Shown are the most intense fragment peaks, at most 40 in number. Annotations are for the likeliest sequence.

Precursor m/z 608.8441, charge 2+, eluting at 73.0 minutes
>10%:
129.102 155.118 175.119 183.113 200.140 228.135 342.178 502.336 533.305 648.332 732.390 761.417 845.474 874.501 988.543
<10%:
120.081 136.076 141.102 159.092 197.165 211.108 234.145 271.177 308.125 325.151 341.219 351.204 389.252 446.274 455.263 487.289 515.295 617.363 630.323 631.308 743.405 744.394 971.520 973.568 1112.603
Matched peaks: 175.119 = y1 +R, 389.252 = y3 +LT, 502.336 = y4 +I, 617.363 = y5 +D, 732.390 = y6 +D, 845.474 = y7 +L, 973.568 = y8 +K, 487.289 = y8++
Suggested sequence: SGVKLDDILTR
How sure: 0.90
Modified residues: none | Precursor error: -7.1 ppm | Share of listed intensity explained: 15% | Cleavages seen: 7 of 10 | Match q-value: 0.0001 | From protein: DAK2 domain fusion protein YloV (degV, D5REZ9) | Location: 699-709 | Observed mass: 1215.674 Da | Residues whose order the peaks leave open: S1-V3, L9-T10

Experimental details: The sample under study is from Fusobacterium nucleatum subsp. nucleatum ATCC 23726. Conditions of this sample: strain: ATCC 23726; material: cells; genome: NZ_CP028109.1. Proteins were subjected to digestion with trypsin. Precursors were fragmented using HCD; instrument: Orbitrap Fusion.